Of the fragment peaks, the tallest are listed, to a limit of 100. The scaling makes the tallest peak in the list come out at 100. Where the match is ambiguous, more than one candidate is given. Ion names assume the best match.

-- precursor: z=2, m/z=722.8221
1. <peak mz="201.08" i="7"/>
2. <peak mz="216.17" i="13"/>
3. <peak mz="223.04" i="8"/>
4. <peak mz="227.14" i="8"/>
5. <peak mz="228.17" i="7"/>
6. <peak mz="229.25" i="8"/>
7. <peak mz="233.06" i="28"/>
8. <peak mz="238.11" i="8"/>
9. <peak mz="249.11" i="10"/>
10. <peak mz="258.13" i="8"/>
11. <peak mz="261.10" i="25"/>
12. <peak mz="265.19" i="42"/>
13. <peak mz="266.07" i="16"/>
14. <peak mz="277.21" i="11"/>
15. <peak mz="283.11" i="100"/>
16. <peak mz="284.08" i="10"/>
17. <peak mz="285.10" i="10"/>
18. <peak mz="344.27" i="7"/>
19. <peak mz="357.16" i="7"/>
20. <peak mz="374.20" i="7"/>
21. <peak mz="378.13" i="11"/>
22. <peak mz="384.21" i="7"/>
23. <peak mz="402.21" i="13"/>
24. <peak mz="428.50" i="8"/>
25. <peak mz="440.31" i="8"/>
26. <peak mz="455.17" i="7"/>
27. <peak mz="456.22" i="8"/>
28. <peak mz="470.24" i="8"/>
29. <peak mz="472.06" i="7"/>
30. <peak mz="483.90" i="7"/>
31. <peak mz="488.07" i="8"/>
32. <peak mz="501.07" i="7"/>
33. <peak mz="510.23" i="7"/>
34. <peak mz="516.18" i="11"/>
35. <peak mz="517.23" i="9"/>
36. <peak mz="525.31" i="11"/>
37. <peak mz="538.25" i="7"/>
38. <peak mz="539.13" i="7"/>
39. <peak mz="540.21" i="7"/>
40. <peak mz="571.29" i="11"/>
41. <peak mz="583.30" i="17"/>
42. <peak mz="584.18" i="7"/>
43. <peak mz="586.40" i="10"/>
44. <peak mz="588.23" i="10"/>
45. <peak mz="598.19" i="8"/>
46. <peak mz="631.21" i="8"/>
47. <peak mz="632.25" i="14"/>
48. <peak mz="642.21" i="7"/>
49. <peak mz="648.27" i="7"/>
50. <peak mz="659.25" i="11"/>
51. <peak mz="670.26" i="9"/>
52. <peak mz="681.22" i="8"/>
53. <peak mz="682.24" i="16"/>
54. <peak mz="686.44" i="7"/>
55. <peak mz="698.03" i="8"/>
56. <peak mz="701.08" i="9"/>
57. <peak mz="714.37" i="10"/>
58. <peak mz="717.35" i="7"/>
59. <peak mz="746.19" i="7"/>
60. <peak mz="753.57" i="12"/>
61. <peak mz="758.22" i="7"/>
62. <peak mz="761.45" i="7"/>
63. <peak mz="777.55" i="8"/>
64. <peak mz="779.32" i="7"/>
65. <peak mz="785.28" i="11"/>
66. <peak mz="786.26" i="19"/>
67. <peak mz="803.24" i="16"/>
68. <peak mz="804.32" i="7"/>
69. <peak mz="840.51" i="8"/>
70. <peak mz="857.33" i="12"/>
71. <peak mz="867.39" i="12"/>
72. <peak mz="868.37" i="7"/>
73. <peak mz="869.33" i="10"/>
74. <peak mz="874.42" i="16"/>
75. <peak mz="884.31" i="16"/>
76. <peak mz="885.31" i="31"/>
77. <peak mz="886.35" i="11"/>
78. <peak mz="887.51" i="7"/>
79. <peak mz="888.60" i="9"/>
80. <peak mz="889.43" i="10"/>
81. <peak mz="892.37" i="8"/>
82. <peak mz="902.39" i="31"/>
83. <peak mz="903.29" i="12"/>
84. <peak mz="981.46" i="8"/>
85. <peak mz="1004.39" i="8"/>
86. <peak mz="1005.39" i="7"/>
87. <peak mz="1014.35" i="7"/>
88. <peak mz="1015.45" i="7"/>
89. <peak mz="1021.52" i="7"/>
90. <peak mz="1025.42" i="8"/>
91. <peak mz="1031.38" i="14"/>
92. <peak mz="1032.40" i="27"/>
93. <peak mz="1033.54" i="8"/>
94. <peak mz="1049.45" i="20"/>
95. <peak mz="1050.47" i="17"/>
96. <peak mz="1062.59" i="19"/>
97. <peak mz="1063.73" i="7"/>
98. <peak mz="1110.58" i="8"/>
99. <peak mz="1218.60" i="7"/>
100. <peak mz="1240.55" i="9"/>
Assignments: y_2 (283.11); b_3 (216.17); b_4 (402.21); b_5 (517.23); b_6 (632.25); b_7 (746.19); b_8 (803.24); b_9 (902.39); b_10 (1049.45); y_2-H2O (265.19); y_4-H2O (525.31); b_4-H2O (384.21); b_8-H2O (785.28); b_8-NH3 (786.26); b_9-H2O (884.31); b_9-NH3 (885.31); b_10-H2O (1031.38); b_10-NH3 (1032.40); a_4 (374.20); a_9 (874.42); b_8 13C (804.32); b_9-NH3 13C (886.35); b_9 13C (903.29); b_10-NH3 13C (1033.54)
Proposed peptide: SGAWDDNGVFIYT
How sure: near certain
Next best: -
Mods: none
Formula: C66H89N15O22
Theoretical neutral mass: 1443.6307 Da
Explained intensity: 39%
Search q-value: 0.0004
Termini: one end was not made by the enzyme

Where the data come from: Source organism: Arabidopsis thaliana. Sample conditions: genotype: DCS6 overexpression (YFP tag); treatment: immunoprecipitation bait DCS6 (YFP tag). Proteins were digested with trypsin. Fragmentation was carried out by HCD, with Orbitrap Fusion as the instrument. Fragment tolerance: 0.5 m/z.